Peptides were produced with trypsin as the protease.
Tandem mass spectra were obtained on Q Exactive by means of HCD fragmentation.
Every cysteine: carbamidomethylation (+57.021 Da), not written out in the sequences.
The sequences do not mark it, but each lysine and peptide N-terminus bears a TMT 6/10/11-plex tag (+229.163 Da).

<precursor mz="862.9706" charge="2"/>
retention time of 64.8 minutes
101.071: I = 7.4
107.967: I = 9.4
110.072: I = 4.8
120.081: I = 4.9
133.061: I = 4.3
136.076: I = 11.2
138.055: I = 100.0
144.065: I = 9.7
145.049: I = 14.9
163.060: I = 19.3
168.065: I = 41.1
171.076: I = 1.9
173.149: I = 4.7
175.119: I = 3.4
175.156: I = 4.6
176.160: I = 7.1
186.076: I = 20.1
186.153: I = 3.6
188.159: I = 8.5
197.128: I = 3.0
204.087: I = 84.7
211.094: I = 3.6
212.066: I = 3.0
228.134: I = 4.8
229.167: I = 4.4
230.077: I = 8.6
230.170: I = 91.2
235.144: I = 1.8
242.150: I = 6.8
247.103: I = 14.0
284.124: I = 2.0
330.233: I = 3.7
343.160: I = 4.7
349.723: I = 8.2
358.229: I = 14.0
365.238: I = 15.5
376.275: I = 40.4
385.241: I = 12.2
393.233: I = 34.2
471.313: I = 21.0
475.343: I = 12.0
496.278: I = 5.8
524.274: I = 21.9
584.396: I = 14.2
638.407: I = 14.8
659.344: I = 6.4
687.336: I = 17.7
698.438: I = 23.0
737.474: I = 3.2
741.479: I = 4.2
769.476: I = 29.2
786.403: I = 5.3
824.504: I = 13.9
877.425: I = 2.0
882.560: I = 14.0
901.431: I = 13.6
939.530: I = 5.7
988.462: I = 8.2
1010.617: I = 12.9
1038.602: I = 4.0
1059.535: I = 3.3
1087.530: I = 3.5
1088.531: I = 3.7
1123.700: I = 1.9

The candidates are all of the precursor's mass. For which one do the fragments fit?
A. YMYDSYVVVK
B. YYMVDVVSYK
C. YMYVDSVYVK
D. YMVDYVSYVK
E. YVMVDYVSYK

Candidate C. How many b and y ions does each candidate match? 6 for A, 8 for B, 14 for C, 8 for D and 2 for E.

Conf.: 99%
Fragment matches:
Y immonium: 136.076
cleaved tag: 230.170
a1: 365.238
y1: 376.275
b1: 393.233
y2: 475.343
a2: 496.278
b2: 524.274
y3: 638.407
a3: 659.344
b3: 687.336
y4: 737.474
b4: 786.403
y5: 824.504
b5: 901.431
y6: 939.530
b6: 988.462
y7: 1038.602
a7: 1059.535
b7: 1087.530
b7 isotope: 1088.531